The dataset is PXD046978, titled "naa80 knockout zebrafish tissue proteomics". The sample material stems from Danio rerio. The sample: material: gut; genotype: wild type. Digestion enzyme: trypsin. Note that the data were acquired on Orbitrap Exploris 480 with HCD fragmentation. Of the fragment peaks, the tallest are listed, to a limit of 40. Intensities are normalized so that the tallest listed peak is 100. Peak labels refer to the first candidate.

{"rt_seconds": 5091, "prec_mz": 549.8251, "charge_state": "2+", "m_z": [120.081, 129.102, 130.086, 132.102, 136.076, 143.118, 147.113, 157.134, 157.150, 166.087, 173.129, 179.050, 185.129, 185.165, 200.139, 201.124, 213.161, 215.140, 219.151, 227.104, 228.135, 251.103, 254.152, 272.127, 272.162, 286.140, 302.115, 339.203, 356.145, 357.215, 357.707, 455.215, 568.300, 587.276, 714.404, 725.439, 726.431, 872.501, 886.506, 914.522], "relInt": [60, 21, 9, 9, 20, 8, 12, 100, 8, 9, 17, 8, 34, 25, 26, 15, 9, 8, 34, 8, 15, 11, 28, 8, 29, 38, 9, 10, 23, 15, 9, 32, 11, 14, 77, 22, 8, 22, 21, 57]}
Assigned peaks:
157.134 a2
714.404 y6
914.522 y8
185.129 b2
455.215 int PEEV
272.162 b3
254.152 b3-H2O
356.145 int PEE
129.102 y1-H2O
147.113 y1
568.300 int PEEVI
357.707 y6²⁺
130.086 y1-NH3
Interpretation: AISLPEEVIK
P(correct): 90%
PTMs: none | Elemental formula: C50H87N11O16 | Calculated monoisotopic mass: 1097.6332 Da | Error: +2.2 ppm | Matched intensity: 49% | Bonds covered: 4 of 9 | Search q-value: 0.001 | From protein: Fatty acid-binding protein 10-A, liver basic (fabp10a, Q9I8L5)